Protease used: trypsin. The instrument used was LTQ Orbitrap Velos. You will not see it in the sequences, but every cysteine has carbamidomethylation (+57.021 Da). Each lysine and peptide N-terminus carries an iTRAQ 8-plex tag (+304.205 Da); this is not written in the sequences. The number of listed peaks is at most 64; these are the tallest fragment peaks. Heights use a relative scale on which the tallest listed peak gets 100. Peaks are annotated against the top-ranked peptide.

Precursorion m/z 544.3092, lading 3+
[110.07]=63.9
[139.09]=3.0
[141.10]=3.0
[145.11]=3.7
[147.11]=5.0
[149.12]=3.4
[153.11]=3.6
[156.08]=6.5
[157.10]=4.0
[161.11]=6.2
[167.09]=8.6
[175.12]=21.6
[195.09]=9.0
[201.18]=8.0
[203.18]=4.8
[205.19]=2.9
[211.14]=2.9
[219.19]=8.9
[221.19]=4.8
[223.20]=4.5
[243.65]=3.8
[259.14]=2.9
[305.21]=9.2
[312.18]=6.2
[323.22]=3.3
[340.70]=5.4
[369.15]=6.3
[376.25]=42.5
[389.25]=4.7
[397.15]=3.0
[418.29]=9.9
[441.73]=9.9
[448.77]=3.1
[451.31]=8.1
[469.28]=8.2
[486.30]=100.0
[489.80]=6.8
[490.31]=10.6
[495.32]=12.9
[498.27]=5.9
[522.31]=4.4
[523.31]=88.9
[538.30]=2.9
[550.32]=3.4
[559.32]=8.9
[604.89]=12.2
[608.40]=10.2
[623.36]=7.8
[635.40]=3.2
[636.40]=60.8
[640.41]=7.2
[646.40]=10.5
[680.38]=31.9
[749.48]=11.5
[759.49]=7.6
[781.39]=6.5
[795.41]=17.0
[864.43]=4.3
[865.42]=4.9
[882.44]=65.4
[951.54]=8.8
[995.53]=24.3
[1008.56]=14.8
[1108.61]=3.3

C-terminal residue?
Arginine [R].

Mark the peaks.
y_1: 175.12
y_3: 389.25
y_4: 486.30
y_4 2+: 243.65
y_5: 623.36
y_5 2+: 312.18
y_6: 680.38
y_6 2+: 340.70
y_7: 795.41
y_8: 882.44
y_8 2+: 441.73
y_9: 995.53
y_9 2+: 498.27
y_10: 1108.61
b_1: 376.25
b_2: 523.31
b_3: 636.40
b_4: 749.48
b_6: 951.54
b_7: 1008.56
y_2-NH3: 259.14
y_4-NH3: 469.28
y_8-H2O: 864.43
y_8-NH3: 865.42
a_2: 495.32
a_3: 608.40
int(GH-CO): 167.09
int(GH): 195.09
int(PL): 211.14
int(SDGH): 397.15
Imm-H: 110.07

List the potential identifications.
AFIISDGHPLTR
Chance of being right: 99%
Other candidates: n/a